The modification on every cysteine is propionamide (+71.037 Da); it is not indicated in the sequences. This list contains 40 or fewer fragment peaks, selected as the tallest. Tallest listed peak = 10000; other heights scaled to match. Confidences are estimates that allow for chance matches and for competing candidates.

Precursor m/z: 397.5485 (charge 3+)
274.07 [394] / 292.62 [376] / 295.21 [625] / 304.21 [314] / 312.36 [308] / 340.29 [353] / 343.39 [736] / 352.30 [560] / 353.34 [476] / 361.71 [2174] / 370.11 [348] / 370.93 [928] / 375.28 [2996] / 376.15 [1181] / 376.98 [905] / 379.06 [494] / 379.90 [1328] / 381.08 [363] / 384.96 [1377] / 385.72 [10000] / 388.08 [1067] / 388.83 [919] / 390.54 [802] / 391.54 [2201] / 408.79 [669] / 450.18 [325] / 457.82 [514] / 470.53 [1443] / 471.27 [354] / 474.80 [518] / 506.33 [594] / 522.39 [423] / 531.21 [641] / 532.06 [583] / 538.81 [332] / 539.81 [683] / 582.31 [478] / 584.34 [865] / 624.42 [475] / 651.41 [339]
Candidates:
1. VRDVNTMTVR (99%)
Mods: none
Molecular formula: C48H87N17O16S
Bond coverage: 3 of 9
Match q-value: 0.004
Fragment matches: 375.28: y3; 506.33: y4; 304.21: y5^2; 584.34: b5; 408.79: b7^2; 391.54: precursor-18^3

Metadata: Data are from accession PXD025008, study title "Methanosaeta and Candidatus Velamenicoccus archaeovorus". Recorded for this sample: run type: fraction series; organism: Methanosaeta and Candidatus Velamenicoccus archaeovorus (enrichment culture); material: cells; medium: methanogenic medium with limonene as carbon source; fraction: gel slice 10. The sample was digested using trypsin. Instrument: LTQ Orbitrap Velos; fragmentation: CID. Low-resolution MS/MS; allow 0.5 m/z on fragment masses.